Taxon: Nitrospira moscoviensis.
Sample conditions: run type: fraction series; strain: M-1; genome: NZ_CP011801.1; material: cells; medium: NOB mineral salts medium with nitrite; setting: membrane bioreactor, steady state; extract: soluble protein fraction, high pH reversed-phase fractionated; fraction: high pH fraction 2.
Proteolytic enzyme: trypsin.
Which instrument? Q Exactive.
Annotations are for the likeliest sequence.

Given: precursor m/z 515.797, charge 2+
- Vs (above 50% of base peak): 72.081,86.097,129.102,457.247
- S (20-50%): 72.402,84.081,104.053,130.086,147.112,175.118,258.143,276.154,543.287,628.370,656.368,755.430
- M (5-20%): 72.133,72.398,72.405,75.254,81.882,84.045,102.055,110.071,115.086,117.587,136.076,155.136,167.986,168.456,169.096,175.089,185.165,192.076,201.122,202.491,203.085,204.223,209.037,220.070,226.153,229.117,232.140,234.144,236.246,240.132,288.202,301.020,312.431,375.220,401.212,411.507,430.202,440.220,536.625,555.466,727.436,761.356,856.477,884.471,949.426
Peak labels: {"y(1)+ +K": 147.112, "y(2)+ +E": 276.154, "y(3)+ +V": 375.220, "b(4)+": 430.202, "b(5)+ +L": 543.287, "b(6)+ +I": 656.368, "b(7)+ +V": 755.430, "b(8)+ +E": 884.471, "y(1)-H2O+": 129.102, "y(1)-NH3+": 130.086, "y(2)-H2O+": 258.143, "y(8)-H2O+": 856.477, "a(6)+": 628.370, "a(7)+": 727.436, "imm V": 72.081, "imm E-H2O": 84.045, "imm K-NH3": 84.081, "imm L/I": 86.097, "imm E": 102.055}
Best match: RGSELIVEK (prob. 99%)
Modifications: none
Intensity explained: 58%
Bond coverage: 5 of 8
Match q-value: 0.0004
Protein's organism: Nitrospira moscoviensis
Residues the ladder does not order: R1-E4